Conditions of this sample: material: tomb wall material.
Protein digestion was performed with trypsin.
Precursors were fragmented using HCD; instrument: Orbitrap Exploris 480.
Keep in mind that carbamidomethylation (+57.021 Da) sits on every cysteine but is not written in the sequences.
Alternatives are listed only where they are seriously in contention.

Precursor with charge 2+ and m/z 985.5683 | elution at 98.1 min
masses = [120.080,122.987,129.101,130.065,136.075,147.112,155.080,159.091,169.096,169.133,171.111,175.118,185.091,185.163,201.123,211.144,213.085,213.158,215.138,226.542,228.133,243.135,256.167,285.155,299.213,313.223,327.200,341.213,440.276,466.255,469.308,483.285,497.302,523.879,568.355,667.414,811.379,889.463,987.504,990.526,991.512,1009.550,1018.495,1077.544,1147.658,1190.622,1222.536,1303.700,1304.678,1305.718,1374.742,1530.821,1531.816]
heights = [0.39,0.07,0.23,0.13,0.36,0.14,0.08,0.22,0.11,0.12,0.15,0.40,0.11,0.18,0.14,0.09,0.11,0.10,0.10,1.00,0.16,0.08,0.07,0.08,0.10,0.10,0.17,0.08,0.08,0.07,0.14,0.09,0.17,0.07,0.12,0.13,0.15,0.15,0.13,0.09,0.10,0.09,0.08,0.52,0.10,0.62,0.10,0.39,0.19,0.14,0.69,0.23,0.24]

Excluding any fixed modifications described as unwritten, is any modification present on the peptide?
Negative.

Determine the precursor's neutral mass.
The expression (m/z − 1.00728) × 2 evaluates to 1969.122 Da.

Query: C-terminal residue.
R, arginine.

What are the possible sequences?
VLGGLGVAIISTSQGLLTDR (very strong)

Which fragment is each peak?
y1+: 175.12
y8+: 889.46
y9+: 990.53
y10+: 1077.54
y11+: 1190.62
y12+: 1303.70
y13+: 1374.74
y15+: 1530.82
b2+: 213.16
b4+: 327.20
b5+: 440.28
b6+: 497.30
b8+: 667.41
a2+: 185.16
a6+: 469.31
int(LGG): 228.13
int(GGLG): 285.16
int(LGGL): 341.21
y15+ M+1: 1531.82

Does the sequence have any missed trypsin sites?
The peptide contains none.

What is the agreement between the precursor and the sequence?
The theoretical value, m/z 985.5677, yields a relative error of +0.6 ppm.

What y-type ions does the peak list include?
y1, y8, y9, y10, y11, y12, y13 and y15.

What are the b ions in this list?
b2, b4, b5, b6 and b8.